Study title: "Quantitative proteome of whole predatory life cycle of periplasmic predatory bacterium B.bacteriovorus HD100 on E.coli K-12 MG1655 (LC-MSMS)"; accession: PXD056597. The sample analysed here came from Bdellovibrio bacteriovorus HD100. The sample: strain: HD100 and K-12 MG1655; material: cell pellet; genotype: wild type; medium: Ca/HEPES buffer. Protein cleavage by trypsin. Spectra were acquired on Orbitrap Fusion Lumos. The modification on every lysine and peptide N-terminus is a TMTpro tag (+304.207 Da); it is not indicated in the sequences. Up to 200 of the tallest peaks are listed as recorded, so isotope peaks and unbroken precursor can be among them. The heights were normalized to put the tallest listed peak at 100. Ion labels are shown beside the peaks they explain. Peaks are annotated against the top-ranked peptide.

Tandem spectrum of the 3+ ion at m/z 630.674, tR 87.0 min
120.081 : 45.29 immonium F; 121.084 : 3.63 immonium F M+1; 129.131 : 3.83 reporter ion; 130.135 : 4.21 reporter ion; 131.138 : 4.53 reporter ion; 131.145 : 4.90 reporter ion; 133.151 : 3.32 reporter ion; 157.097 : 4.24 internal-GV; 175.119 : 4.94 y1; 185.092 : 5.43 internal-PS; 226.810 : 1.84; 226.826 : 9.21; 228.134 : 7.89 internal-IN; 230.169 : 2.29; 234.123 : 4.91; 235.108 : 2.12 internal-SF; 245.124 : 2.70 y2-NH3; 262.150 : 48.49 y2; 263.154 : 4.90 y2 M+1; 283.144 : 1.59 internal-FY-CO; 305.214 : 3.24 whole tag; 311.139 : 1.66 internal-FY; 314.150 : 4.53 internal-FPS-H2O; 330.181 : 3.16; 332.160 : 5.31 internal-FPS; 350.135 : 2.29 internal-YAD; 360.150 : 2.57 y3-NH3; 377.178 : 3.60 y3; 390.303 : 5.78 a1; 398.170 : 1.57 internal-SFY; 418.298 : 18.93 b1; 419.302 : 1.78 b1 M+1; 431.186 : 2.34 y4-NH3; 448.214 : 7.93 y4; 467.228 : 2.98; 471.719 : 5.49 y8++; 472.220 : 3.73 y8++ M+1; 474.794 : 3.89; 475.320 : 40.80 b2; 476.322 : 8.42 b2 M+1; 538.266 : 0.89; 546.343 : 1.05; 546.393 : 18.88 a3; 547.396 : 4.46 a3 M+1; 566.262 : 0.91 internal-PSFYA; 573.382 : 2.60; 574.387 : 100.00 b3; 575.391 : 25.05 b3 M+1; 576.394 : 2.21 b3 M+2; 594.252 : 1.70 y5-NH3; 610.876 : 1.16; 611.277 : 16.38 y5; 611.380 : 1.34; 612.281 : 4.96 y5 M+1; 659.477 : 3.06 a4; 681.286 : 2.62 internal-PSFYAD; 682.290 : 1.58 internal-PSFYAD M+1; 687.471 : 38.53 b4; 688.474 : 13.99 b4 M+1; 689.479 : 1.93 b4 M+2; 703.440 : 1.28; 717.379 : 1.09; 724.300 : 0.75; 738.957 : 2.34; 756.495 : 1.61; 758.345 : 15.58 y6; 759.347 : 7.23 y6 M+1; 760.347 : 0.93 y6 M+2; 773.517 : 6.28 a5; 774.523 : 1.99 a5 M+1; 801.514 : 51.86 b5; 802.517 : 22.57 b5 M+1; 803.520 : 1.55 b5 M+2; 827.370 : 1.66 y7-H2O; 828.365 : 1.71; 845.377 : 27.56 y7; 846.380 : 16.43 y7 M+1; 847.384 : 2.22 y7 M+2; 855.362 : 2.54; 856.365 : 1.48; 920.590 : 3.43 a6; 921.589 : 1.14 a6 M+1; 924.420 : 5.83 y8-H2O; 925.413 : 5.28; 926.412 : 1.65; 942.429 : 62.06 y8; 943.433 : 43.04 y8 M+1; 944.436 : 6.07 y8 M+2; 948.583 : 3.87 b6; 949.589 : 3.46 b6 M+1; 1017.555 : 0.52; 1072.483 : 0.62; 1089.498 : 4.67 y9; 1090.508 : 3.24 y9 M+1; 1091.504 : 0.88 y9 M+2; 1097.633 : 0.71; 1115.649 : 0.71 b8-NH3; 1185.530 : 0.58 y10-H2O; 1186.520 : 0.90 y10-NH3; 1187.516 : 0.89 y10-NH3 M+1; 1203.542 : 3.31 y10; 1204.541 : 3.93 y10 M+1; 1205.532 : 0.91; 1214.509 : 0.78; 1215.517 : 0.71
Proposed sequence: IGVINFPSFYADSR (near certain)
PTMs: only the fixed ones | Formula: C82[13C]7H133N19[15N]2O24 | Calculated mass: 1889.0008 Da | Intensity explained: 93% | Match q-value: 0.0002 | From protein: Tail-specific protease (prc, Q6MP94) | Residues: 353-366 | Taxon: Bdellovibrio bacteriovorus | Measured neutral mass: 1889.000 Da | Order not shown by the fragments: none